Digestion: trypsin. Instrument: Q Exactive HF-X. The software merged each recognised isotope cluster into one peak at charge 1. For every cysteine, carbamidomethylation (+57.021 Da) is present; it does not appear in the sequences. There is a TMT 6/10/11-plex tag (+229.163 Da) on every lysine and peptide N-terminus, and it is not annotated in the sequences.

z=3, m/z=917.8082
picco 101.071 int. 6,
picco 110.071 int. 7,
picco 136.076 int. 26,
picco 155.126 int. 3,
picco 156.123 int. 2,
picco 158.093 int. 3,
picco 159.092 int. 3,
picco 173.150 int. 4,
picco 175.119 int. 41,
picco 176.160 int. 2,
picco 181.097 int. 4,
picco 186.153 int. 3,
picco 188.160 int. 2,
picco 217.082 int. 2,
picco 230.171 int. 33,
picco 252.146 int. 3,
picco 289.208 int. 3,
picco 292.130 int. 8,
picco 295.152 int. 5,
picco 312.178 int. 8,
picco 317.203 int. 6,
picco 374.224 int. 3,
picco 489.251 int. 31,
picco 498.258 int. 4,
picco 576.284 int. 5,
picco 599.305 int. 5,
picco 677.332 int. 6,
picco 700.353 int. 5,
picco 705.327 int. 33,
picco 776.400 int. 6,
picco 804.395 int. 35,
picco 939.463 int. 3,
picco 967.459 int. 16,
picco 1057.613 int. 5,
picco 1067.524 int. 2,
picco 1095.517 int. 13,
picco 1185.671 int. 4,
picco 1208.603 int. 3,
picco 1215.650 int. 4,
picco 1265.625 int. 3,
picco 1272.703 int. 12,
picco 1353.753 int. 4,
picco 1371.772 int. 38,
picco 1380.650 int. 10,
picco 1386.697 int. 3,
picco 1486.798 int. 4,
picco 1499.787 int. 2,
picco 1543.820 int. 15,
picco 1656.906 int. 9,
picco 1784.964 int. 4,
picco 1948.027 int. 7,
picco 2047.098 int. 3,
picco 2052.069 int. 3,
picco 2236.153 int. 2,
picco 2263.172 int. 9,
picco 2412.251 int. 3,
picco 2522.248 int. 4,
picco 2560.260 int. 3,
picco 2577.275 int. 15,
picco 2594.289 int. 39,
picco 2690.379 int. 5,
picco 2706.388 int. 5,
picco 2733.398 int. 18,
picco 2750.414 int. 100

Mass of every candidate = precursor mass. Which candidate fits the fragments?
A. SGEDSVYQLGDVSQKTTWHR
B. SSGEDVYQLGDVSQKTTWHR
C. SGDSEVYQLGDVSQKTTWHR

The answer is C, SGDSEVYQLGDVSQKTTWHR. For the b and y ions, the match counts are 26 for A, 25 for B and 28 for C.

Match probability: 0.99
Annotation: 175.119 is y1, 312.178 is y2, 498.258 is y3, 599.305 is y4, 700.353 is y5, 1057.613 is y6, 1185.671 is y7, 1272.703 is y8, 1371.772 is y9, 1486.798 is y10, 1543.820 is y11, 1656.906 is y12, 1784.964 is y13, 1948.027 is y14, 2047.098 is y15, 2263.172 is y17, 317.203 is b1, 374.224 is b2, 489.251 is b3, 576.284 is b4, 705.327 is b5, 804.395 is b6, 967.459 is b7, 1095.517 is b8, 1208.603 is b9, 1265.625 is b10, 1380.650 is b11, 2052.069 is b15, 158.093 is y1-NH3, 295.152 is y2-NH3, 1353.753 is y9-H2O, 2236.153 is b17-H2O, 2560.260 is b19-NH3, 289.208 is a1, 677.332 is a5, 776.400 is a6, 939.463 is a7, 1067.524 is a8, 217.082 is internal SE, 292.130 is internal YQ, 101.071 is imm. Q, 110.071 is imm. H, 136.076 is imm. Y, 159.092 is imm. W, 230.171 is tag ion